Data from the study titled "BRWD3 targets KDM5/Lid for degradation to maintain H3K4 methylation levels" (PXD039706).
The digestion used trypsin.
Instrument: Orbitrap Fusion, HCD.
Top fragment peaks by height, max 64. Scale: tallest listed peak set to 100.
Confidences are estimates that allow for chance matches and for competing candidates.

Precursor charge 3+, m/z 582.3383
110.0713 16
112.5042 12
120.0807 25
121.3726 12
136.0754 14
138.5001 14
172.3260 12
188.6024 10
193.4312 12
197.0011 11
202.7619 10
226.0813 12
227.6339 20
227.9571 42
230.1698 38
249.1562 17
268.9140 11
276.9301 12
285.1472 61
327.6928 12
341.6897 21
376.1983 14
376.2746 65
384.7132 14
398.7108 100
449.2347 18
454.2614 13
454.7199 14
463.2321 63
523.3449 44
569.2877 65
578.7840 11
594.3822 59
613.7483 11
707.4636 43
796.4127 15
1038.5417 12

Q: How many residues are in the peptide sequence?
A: 11 amino acid residues.

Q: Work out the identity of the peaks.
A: 376.2746 [y1], 523.3449 [y2], 594.3822 [y3], 707.4636 [y4], 454.2614 [b2], 227.6339 [b2++], 569.2877 [b3], 285.1472 [b3++], 341.6897 [b4++], 796.4127 [b5], 398.7108 [b5++], 463.2321 [b6++], 1038.5417 [b7], 454.7199 [b6-NH3++], 110.0713 [imm(H)], 120.0807 [imm(F)], 230.1698 [tag ion]

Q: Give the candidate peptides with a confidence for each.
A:
  (tmt)-SHDLNELLAFK(tmt) (confidence 0.99)